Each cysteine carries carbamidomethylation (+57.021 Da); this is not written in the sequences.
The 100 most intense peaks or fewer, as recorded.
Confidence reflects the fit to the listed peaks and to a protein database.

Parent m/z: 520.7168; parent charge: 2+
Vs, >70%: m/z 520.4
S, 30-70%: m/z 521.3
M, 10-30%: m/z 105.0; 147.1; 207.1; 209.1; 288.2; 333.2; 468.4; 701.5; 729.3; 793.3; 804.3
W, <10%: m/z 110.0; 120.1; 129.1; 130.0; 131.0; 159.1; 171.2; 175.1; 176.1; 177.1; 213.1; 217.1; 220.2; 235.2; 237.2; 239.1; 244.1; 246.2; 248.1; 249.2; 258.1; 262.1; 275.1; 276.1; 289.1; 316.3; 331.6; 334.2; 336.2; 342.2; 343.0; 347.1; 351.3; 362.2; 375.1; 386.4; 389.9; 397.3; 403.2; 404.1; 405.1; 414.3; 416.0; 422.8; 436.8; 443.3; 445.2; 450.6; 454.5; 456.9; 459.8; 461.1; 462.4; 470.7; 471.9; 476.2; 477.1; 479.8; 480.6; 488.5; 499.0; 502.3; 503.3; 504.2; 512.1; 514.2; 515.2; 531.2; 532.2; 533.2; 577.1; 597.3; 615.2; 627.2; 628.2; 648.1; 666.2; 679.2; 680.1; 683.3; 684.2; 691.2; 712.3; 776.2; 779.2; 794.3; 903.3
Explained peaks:
147.1: y1
333.2: y2
404.1: y3
532.2: y4
679.2: y5
793.3: y6
397.3: y6^2
248.1: b2
362.2: b3
129.1: y1-H2O
130.0: y1-NH3
691.2: b6-NH3
159.1: imm(W)
405.1: y3 iso1
533.2: y4 iso1
794.3: y6 iso1
Candidate: SCNM(ox)QAWK (confidence 99%)
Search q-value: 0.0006
Taxon: Homo sapiens
Neutral mass: 1039.419 Da
Stretches of unproven order: S1-C2

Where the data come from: Species listed for the study: Homo sapiens and Human coronavirus OC43. Sample details: strain: HEK293; material: cells. The peptides result from digestion with trypsin. Recorded with HCD fragmentation (instrument: Orbitrap Fusion Lumos). Fragment m/z values are accurate only to about 0.5.